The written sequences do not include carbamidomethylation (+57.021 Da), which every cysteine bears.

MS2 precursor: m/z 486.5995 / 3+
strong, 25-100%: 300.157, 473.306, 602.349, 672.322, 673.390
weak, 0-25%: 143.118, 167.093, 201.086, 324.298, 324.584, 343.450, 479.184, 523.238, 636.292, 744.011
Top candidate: LSDIGEGIAEVQVK
Posterior probability: 0.90
Modifications: none | Theoretical neutral mass: 1456.7773 Da | Precursor mass error: -0.4 ppm | Cleavages seen: 4 of 13 | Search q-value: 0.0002 | Species: Caenorhabditis elegans | Order not fixed by the main ion series: L1-G7, V11-K14
Fragment annotation: 673.390: y6, 473.306: y4, 602.349: y5, 672.322: b7, 300.157: internal IGE, 201.086: internal AE

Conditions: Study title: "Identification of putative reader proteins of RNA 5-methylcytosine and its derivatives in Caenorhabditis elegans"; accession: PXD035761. The sample was prepared from Caenorhabditis elegans. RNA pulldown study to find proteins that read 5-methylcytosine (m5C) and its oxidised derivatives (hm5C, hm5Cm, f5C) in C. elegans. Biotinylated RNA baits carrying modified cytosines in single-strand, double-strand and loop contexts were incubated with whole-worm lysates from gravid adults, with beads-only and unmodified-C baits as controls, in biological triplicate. Sample details: material: whole worm lysate, RNA bait pulldown; time: gravid adult; medium: NGM plates with E. coli HB101. Proteolysis: trypsin. MS/MS acquired on Q Exactive. Fragment peaks have been charge-reduced to 1+ wherever their charge could be determined.